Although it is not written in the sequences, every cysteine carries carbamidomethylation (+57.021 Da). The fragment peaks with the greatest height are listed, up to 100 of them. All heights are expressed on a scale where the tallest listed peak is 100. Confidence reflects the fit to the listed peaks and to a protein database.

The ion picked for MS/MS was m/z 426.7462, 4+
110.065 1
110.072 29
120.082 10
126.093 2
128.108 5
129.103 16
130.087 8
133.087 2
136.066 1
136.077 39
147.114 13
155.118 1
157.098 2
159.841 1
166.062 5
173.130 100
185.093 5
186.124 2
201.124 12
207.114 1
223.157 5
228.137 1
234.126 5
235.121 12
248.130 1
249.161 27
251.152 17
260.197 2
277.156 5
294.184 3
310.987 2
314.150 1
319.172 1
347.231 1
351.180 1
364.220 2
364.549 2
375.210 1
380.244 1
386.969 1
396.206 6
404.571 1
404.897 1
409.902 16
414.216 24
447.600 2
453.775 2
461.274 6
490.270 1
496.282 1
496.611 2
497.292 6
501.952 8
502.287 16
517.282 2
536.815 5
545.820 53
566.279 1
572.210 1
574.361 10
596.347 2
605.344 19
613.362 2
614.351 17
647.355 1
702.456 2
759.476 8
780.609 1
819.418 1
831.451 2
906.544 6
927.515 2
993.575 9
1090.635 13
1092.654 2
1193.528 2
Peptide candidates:
- SLYLHPSFGKLNSLK: 0.99
Modified residues: none; Formula: C80H126N20O21; Theoretical neutral mass: 1702.9406 Da; Explained intensity: 86%; Taxon: Homo sapiens
What each peak is: Imm-H 110.072, Imm-F 120.082, y1-H2O+ 129.103, y1-NH3+ 130.087, Imm-Y 136.077, y1+ 147.114, PS-CO internal 157.098, a2+ 173.130, PS internal 185.093, GK internal 186.124, b2+ 201.124, LH-CO internal 223.157, LN internal 228.137, HP internal 235.121, LY-CO internal 249.161, LH internal 251.152, y2+ 260.197, LY internal 277.156, y3+ 347.231, y10+++ 364.220, y7++ 380.244, y11+++ 409.902, YLH internal 414.216, y12+++ 447.600, y8++ 453.775, y4+ 461.274, y9++ 497.292, y13+++ 501.952, PSFGK internal 517.282, y10-H2O++ 536.815, y10++ 545.820, y5+ 574.361, y11-H2O++ 605.344, y11++ 614.351, y6+ 702.456, y7+ 759.476, y8+ 906.544, y9+ 993.575, y10+ 1090.635

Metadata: This sample is of Homo sapiens origin. The protease here was trypsin. Frag. method: HCD.